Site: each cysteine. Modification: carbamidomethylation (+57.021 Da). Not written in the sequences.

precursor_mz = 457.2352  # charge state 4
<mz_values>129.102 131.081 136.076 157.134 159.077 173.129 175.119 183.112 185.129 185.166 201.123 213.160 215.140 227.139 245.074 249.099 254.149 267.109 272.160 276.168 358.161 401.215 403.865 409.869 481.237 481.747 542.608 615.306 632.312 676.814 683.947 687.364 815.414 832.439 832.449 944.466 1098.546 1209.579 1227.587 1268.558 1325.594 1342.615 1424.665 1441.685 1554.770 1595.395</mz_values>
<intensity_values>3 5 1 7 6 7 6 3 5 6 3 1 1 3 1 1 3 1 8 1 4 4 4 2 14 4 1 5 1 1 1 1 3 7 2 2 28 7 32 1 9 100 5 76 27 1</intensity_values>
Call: LSALVDEHEGAFRPER
ID confidence: confident, 99%
Runners-up: none
Mods: none
Chemical formula: C79H124N24O26
Monoisotopic mass: 1824.9119 Da
Mass error: -0.1 ppm
Matched intensity: 88%
Bond coverage: 9 of 15
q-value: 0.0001
From protein: Transmembrane GTPase Marf (LOC113504448, A0A7E5WP95)
Position in protein: 446-461
Species: Trichoplusia ni
Observed mass: 1824.912 Da
Order taken from the database: L1-S2, H8-E9, G10-R13, P14-E15
Matched peaks:
ion	m/z
y(1)+	175.119
y(3)+	401.215
y(7)+	832.439
y(9)+	1098.546
y(10)+	1227.587
y(10)+++	409.869
y(11)+	1342.615
y(12)+	1441.685
y(13)+	1554.770
y(14)+++	542.608
b(2)+	201.123
b(3)+	272.160
y(5)-NH3+	687.364
y(7)-NH3+	815.414
y(8)-NH3+	944.466
y(10)-H2O+	1209.579
y(11)-NH3+	1325.594
y(12)-NH3+	1424.665
b(2)-H2O+	183.112
b(3)-H2O+	254.149
a(2)+	173.129
int SA-CO	131.081
int AL-CO	157.134
int SA	159.077
int AL	185.129
int LV-CO	185.166
int LV	213.160
int EH-H2O	249.099
int EH	267.109

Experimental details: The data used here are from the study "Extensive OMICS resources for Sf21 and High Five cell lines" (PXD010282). Species in the dataset: Spodoptera frugiperda and Trichoplusia ni. Conditions of this sample: strain: High Five; material: cells; extract: tryptic peptides, high pH reversed-phase prefractionated; method: MaxQuant Andromeda peak list, HCD FTMS. The digest was prepared with trypsin. Fragment peaks have been charge-reduced to 1+ wherever their charge could be determined.